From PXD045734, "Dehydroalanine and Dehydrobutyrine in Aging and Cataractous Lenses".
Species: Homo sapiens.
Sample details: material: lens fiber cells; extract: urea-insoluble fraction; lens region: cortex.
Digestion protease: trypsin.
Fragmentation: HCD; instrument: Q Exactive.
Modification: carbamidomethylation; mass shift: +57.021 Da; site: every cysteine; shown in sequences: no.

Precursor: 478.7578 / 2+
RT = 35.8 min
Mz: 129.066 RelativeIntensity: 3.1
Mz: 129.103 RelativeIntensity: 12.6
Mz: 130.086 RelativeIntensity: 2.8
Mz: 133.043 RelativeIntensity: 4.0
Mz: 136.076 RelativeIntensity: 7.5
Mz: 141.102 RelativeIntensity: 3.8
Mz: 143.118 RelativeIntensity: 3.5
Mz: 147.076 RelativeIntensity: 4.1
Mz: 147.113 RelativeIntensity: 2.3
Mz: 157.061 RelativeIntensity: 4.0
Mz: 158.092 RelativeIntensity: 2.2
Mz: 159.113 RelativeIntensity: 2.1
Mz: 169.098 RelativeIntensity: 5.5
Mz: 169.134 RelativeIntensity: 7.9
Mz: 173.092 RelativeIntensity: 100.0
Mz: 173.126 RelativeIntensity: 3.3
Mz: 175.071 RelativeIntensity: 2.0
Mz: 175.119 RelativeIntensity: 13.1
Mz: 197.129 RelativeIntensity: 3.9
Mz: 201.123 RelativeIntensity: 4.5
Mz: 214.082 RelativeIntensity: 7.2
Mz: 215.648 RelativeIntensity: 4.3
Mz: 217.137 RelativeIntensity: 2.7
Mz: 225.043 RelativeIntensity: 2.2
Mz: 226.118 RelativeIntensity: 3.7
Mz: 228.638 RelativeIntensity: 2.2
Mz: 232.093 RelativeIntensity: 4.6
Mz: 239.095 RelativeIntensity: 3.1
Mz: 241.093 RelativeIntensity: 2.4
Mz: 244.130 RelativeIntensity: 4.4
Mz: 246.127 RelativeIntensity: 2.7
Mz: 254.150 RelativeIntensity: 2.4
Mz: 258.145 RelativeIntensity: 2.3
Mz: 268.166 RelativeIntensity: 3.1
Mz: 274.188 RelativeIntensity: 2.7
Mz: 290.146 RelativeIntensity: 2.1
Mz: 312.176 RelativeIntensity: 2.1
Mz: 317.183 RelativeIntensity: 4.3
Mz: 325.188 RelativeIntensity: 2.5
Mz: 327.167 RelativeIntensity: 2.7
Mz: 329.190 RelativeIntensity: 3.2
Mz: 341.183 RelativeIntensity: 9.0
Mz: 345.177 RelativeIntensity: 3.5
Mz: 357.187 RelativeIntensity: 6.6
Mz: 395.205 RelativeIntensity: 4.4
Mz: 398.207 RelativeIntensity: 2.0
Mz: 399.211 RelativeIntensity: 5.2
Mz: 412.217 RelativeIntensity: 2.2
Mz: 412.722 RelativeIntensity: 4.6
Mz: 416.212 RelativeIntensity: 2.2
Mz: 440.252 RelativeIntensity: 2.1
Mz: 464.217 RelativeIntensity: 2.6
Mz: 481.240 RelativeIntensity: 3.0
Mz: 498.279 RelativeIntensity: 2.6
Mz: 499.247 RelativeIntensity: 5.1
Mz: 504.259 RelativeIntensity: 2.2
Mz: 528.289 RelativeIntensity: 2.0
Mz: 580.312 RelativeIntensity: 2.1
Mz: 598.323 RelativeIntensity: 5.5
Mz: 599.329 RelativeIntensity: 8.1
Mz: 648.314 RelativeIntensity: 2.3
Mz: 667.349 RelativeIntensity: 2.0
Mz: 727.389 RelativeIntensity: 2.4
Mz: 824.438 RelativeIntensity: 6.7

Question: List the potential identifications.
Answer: SSGLATVPAPG
Match probability: 0.99

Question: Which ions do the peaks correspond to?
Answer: 173.092 = y2 | 341.183 = y4 | 169.134 = VP-CO internal | 214.082 = b3-H2O | 598.323 = b7-H2O | 169.098 = PA internal | 499.247 = b6-H2O | 232.093 = b3 | 201.123 = TV internal | 244.130 = y3 | 317.183 = a4 | 147.076 = a2 | 157.061 = b2-H2O | 197.129 = VP internal | 141.102 = PA-CO internal | 226.118 = y3-H2O | 345.177 = b4 | 268.166 = VPA internal | 327.167 = b4-H2O | 258.145 = SGL internal | 416.212 = b5 | 440.252 = y5 | 175.071 = b2 | 398.207 = b5-H2O

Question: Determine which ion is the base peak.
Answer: m/z: 173.092 | Ion: y2 | Description: the last 2 residues (PG), charge 1+

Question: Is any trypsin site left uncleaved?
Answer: It has none.

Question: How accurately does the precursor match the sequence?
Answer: Error +3.7 ppm vs. calculated m/z 478.7560.

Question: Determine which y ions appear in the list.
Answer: y2, y3, y4 and y5.